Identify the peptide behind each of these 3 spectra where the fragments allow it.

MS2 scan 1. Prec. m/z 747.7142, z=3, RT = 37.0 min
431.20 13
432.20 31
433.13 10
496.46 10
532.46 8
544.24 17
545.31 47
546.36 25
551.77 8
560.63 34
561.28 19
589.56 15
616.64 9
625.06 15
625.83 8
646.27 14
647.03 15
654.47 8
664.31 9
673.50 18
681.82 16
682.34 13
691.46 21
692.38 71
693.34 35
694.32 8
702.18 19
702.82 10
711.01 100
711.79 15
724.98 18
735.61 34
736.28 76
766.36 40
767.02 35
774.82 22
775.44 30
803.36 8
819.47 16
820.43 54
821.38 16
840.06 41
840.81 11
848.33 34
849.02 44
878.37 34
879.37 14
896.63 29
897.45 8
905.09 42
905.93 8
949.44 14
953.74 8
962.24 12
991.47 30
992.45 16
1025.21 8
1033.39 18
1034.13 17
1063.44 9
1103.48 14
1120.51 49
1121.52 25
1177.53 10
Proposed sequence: not identified

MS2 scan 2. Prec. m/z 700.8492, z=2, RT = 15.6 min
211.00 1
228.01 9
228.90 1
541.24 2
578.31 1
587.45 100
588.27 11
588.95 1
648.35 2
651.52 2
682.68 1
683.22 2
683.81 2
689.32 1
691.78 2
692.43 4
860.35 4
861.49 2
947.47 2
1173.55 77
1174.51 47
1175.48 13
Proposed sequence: VQPESPDTVVSDK
Probability correct: 0.90
Labelled peaks:
ion	m/z
y11²⁺	587.45
y11	1173.55
y11 isotope	1174.51
b2	228.01
y8	860.35
y12²⁺	651.52
b5	541.24
y8 isotope	861.49

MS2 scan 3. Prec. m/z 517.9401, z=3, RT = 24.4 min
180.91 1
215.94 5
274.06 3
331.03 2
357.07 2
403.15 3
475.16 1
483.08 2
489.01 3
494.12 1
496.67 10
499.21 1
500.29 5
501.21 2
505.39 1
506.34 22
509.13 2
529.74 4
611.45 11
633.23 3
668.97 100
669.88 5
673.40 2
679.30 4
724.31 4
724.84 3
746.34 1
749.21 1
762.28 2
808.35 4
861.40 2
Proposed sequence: SQDYSNAIVEAVKK
Probability correct: 0.85
Labelled peaks:
ion	m/z
y12²⁺	668.97
y11²⁺	611.45
b2	215.94
y10²⁺	529.74
y13³⁺	489.01

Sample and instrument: The study asks which serum proteins travel with IgA1 in circulating immune complexes in IgA nephropathy. Serum IgA1 from patients and healthy controls was purified and separated by size exclusion chromatography into three molecular forms: immune complexes, polymeric IgA1 and monomeric IgA1. Each form was proteolytically digested and its proteome profiled by LC-MS. Experimental condition: organism: Homo sapiens; material: blood serum; extract: polymeric IgA1 fraction. The protease here was trypsin. Analysis was carried out on LTQ Orbitrap Velos. Fragments were measured at unit resolution, so match them within 0.5 m/z.